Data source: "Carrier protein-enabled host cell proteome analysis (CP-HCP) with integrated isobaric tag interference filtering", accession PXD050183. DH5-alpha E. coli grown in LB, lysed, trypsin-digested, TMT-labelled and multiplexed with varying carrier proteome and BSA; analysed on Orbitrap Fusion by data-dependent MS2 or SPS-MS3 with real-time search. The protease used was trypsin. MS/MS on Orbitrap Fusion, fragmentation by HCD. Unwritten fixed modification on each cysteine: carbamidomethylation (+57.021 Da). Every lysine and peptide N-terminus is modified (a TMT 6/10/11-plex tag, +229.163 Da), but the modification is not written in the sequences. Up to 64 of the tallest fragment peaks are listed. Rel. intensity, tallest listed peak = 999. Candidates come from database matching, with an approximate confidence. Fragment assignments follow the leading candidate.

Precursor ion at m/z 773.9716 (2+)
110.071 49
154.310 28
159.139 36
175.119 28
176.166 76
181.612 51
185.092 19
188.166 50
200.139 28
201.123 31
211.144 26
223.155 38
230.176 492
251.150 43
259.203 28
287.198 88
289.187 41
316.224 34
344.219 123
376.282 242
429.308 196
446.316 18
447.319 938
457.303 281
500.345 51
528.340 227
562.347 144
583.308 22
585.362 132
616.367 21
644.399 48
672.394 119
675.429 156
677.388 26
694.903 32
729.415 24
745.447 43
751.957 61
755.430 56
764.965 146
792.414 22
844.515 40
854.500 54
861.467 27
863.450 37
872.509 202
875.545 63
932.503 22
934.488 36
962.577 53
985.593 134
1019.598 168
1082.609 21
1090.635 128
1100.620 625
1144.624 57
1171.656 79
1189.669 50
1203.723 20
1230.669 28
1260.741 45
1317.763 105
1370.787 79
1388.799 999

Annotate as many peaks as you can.
y(1)	376.28
y(2)	447.32
y(3)	562.35
y(4)	675.43
y(6)	875.55
y(7)	962.58
y(8)	1019.60
y(9)	1090.64
y(10)	1203.72
y(11)	1260.74
b(1)	287.20
b(2)	344.22
b(3)	457.30
b(4)	528.34
b(5)	585.36
b(6)	672.39
b(8)	872.51
b(9)	985.59
b(10)	1100.62
b(11)	1171.66
b(7)-H2O	755.43
b(8)-H2O	854.50
b(10)-H2O	1082.61
a(1)	259.20
a(2)	316.22
a(3)	429.31
a(4)	500.35
a(6)	644.40
a(8)	844.52
p-H2O^2+	764.97
int(TV)	201.12

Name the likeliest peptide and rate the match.
GGLAGSTVLDAK
Conf.: 99%

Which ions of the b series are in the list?
b1, b2, b3, b4, b5, b6, b8, b9, b10 and b11.

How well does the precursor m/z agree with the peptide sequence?
Calc. m/z 773.9639, error +10.0 ppm.

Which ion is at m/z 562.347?
m/z 562.347 corresponds to y(3), i.e. the last 3 residues (DAK), charge 1+.

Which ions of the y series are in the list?
y1, y2, y3, y4, y6, y7, y8, y9, y10 and y11.